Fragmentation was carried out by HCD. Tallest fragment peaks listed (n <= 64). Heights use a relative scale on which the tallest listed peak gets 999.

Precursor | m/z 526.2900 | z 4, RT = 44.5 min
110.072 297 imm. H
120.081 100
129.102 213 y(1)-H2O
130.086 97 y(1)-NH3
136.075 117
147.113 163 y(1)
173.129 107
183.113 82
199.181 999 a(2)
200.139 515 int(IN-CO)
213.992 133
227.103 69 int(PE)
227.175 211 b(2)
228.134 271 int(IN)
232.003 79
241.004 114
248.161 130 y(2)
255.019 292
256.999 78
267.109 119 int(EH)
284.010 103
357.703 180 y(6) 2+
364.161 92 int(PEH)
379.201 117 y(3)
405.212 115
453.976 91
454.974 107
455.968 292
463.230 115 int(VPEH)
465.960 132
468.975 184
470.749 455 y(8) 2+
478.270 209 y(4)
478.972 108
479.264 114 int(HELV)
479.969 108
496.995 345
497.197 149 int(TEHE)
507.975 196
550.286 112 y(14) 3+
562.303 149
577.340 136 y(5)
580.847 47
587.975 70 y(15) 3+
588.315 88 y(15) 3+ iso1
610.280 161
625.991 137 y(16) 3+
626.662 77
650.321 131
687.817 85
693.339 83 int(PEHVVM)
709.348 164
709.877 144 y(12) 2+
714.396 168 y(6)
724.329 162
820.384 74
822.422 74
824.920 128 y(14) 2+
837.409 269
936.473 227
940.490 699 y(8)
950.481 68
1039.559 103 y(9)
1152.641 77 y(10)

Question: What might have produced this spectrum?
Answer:
1. LINITEHELVPEHVVMTK | very high, 99%

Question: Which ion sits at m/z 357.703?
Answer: The signal at m/z 357.703 is annotated y(6) 2+: the last 6 residues (HVVMTK), charge 2+.

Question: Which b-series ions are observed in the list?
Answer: b2.

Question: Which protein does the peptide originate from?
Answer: DNA-directed RNA polymerases I, II, and III subunit RPABC1 (POLR2E, P19388), residues 136 to 153.

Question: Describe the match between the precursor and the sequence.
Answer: The calculated value is m/z 526.2883, and the resulting error is +3.2 ppm.